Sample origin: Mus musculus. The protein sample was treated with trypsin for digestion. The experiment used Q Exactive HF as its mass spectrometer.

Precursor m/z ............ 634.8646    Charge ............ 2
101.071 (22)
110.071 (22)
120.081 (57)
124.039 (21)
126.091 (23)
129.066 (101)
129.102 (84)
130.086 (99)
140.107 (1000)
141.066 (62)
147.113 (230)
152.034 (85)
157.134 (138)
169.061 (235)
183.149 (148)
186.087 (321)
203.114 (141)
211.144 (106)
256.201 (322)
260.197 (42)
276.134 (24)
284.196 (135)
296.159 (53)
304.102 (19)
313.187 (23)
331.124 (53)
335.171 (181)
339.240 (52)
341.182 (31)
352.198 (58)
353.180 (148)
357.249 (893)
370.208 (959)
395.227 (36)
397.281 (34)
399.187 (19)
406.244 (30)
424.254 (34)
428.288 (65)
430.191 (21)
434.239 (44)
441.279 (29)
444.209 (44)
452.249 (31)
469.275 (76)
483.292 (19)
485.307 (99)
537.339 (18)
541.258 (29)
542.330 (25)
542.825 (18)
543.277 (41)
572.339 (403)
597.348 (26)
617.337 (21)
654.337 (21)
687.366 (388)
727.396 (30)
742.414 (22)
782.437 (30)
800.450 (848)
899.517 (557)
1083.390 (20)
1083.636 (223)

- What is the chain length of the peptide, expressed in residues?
  The peptide is 12 residues long.

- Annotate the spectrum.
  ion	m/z
y1	147.113
y2	260.197
y3	357.249
y4	428.288
y5	485.307
y6	572.339
y7	687.366
y8	800.450
y9	899.517
y10	1083.636
b2	186.087
b3	370.208
b4	469.275
y1-H2O	129.102
y1-NH3	130.086
y3-H2O	339.240
y8-H2O	782.437
y11-H2O^2	597.348
b2-NH3	169.061
b3-H2O	352.198
b3-NH3	353.180
b4-NH3	452.249
a4	441.279
internal GA	129.066
internal PI-CO	183.149
internal PI	211.144
internal K[Propionyl]V-CO	256.201
internal K[Propionyl]V	284.196
internal QK[Propionyl]	313.187
internal DSGA	331.124
internal K[Propionyl]VL	397.281
imm. Q	101.071

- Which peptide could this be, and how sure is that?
  - GQK[Propionyl]VLDSGAPIK (prob. 0.90)

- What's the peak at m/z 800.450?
  The peak at m/z 800.450 is assigned to y8, which represents the last 8 residues (LDSGAPIK), charge 1+.